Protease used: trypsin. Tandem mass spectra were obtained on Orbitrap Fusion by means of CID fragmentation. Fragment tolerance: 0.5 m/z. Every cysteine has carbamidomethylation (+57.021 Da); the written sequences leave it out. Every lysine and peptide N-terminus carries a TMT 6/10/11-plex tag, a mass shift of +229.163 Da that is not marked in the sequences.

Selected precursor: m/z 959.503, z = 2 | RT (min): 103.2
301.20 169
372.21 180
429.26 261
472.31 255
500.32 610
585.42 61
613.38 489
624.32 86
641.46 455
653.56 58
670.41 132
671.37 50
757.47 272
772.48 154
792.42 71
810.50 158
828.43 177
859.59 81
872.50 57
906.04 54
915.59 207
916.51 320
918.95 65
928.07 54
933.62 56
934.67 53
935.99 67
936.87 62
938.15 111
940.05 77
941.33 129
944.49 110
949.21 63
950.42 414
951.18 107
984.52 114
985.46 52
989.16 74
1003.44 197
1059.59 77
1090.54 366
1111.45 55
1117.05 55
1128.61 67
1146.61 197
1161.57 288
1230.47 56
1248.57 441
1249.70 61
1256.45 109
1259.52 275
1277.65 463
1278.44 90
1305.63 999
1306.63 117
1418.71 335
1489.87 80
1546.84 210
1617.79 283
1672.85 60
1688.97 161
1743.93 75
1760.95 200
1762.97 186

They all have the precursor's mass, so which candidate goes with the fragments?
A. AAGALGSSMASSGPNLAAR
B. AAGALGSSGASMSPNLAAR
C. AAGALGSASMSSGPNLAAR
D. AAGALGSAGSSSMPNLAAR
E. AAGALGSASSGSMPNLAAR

E, that is, AAGALGSASSGSMPNLAAR.

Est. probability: 99%
Fragment ions:
m/z 641.46: y6
m/z 772.48: y7
m/z 859.59: y8
m/z 916.51: y9
m/z 1003.44: y10
m/z 1090.54: y11
m/z 1161.57: y12
m/z 1248.57: y13
m/z 1305.63: y14
m/z 653.56: y14(2+)
m/z 1418.71: y15
m/z 1489.87: y16
m/z 1546.84: y17
m/z 1617.79: y18
m/z 301.20: b1
m/z 372.21: b2
m/z 429.26: b3
m/z 500.32: b4
m/z 613.38: b5
m/z 670.41: b6
m/z 757.47: b7
m/z 828.43: b8
m/z 915.59: b9
m/z 1059.59: b11
m/z 1146.61: b12
m/z 1277.65: b13
m/z 1672.85: b17
m/z 1743.93: b18
m/z 624.32: y6-17
m/z 1230.47: y13-18
m/z 810.50: b8-18
m/z 984.52: b10-18
m/z 1128.61: b12-18
m/z 472.31: a4
m/z 585.42: a5
m/z 950.42: parent-18(2+)
m/z 671.37: b6 13C
m/z 1306.63: y14 13C